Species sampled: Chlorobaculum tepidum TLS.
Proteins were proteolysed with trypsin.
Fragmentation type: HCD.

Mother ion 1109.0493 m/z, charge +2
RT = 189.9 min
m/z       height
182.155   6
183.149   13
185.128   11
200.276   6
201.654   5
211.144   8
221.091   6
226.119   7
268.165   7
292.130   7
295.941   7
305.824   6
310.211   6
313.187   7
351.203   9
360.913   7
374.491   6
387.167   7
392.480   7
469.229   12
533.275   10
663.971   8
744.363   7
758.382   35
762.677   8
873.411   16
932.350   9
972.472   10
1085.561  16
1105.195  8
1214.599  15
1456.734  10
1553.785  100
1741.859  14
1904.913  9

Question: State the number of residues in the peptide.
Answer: The peptide is 19 residues long.

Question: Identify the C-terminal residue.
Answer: Arginine [R].

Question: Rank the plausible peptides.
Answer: ALQYGMPLEELVDSFTFTR
Certainty: almost certain

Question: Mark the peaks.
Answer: [(758.382, "y6"), (873.411, "y7"), (972.472, "y8"), (1085.561, "y9"), (1214.599, "y10"), (1456.734, "y12"), (1553.785, "y13"), (1741.859, "y15"), (1904.913, "y16"), (185.128, "b2"), (313.187, "b3"), (533.275, "b5"), (183.149, "internal PL-28"), (211.144, "internal PL"), (221.091, "internal YG"), (292.130, "internal QY"), (469.229, "internal PLEE")]

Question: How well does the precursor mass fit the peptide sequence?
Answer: Theoretical m/z 1109.0485; mass error +0.8 ppm.

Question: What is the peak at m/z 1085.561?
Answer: m/z 1085.561 is labelled y9, which refers to the last 9 residues (LVDSFTFTR), charge 1+.

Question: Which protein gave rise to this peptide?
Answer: Vitamin B12-dependent ribonucleotide reductase (CT0578, Q8KEV4), residues 979 to 997.

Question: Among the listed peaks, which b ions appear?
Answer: b2, b3 and b5.